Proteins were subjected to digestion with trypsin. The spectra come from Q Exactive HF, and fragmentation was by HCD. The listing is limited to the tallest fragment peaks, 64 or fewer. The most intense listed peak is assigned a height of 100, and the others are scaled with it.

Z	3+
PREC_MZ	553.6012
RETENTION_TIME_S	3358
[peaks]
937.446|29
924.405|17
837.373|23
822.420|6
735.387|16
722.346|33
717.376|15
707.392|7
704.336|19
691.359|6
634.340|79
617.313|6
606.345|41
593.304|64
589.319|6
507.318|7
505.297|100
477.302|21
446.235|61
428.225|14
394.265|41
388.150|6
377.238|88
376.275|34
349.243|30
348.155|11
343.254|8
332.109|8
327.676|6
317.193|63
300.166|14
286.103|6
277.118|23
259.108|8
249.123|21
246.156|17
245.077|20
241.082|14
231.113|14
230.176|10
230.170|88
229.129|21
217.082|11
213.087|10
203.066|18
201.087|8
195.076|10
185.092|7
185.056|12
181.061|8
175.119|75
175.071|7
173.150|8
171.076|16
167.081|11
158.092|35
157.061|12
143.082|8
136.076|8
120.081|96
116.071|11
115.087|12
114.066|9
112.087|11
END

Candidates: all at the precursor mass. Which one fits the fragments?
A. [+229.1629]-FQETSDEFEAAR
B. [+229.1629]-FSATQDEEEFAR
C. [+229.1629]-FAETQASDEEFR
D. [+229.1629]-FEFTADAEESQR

Option: A; peptide: [+229.1629]-FQETSDEFEAAR.

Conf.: 99%
Explained peaks:
| m/z | ion |
|---|---|
| 112.087 | imm. R-17 |
| 115.087 | int AA-28 |
| 120.081 | imm. F |
| 143.082 | int AA |
| 158.092 | y1-17 |
| 175.071 | int SD-28 |
| 175.119 | y1 |
| 185.056 | int SD-18 |
| 201.087 | int EA |
| 203.066 | int SD |
| 217.082 | int DE-28 |
| 229.129 | y2-17 |
| 230.170 | intact tag |
| 245.077 | int DE |
| 246.156 | y2 |
| 249.123 | int EF-28 |
| 259.108 | int EF-18 |
| 277.118 | int EF |
| 300.166 | y3-17 |
| 317.193 | y3 |
| 332.109 | int SDE |
| 348.155 | int FEA |
| 349.243 | a1 |
| 377.238 | b1 |
| 428.225 | y4-18 |
| 446.235 | y4 |
| 477.302 | a2 |
| 505.297 | b2 |
| 593.304 | y5 |
| 606.345 | a3 |
| 617.313 | b3-17 |
| 634.340 | b3 |
| 704.336 | y6-18 |
| 707.392 | a4 |
| 717.376 | b4-18 |
| 722.346 | y6 |
| 735.387 | b4 |
| 822.420 | b5 |
| 837.373 | y7 |
| 924.405 | y8 |
| 937.446 | b6 |